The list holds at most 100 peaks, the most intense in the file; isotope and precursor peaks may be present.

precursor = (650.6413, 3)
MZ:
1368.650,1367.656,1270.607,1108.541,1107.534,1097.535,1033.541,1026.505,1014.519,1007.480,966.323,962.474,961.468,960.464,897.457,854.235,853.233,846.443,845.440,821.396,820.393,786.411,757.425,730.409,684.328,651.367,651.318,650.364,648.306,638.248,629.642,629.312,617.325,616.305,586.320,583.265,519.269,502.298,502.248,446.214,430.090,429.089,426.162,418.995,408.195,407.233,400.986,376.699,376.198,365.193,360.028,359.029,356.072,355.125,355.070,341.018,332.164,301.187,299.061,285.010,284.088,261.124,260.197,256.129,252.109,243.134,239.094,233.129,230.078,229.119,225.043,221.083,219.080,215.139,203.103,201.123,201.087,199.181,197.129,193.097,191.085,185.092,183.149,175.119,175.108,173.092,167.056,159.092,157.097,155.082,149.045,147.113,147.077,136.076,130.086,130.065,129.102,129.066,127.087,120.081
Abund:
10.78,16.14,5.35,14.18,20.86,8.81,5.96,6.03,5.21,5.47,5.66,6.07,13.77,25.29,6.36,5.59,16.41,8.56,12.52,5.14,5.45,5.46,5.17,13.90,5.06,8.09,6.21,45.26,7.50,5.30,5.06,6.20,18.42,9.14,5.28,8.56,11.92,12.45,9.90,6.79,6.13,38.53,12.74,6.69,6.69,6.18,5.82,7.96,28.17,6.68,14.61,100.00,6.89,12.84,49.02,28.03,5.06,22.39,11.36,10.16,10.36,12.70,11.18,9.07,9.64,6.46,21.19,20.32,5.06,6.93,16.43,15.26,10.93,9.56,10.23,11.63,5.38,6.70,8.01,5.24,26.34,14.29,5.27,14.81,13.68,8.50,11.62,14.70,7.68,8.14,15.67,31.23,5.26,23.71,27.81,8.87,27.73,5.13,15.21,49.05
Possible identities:
  M[+15.9949]ALNHPYFN[+0.9840]DLDNQIK	secure
Precursor mass error: +1.6 ppm
Explained intensity: 34%
Bonds covered: 12 of 15
Protein match: Cyclin-dependent kinase 1 (CDK1, P06493)
Position in protein: 280-295
Taxon: Homo sapiens
Neutral mass: 1948.902 Da
Residues the ladder does not order: M1-A2, N4-H5, N13-Q14
Peak identities:
mz,ion
120.081,imm. F
129.102,y1-H2O
130.086,y1-NH3
136.076,imm. Y
147.113,y1
155.082,b2-CH4SO
191.085,a2
219.080,b2
260.197,y2
332.164,b3
365.193,LNH internal
408.195,PYF internal
502.298,y4
519.269,b5-CH4SO
583.265,b5
617.325,y5
629.312,precursor-CH4SO 3+
629.642,precursor-CH4SO 3+ isotope
638.248,PYFN[+0.9840]D internal
684.328,y11 2+
730.409,y6
845.440,y7
846.443,y7 isotope
960.464,y8
961.468,y8 isotope
962.474,y8 2nd isotope
1107.534,y9
1108.541,y9 isotope
1270.607,y10
1367.656,y11
1368.650,y11 isotope

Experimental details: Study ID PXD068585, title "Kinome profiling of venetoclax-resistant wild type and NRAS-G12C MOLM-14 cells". This sample is of Homo sapiens origin. The study asks how acute myeloid leukemia cells become resistant to venetoclax and gilteritinib, with RAS pathway stimulation as the suspected cause. Kinome profiling by multiplexed kinase inhibitor bead enrichment compared MOLM-14 cells with wild type or G12C-mutant NRAS, either treatment-naive or venetoclax resistant. The sample: strain: MOLM-14; material: cells; genotype: NRAS G12C; extract: multiplexed kinase inhibitor bead enrichment. enzyme=trypsin. Instrument: Q Exactive HF; fragmentation: HCD.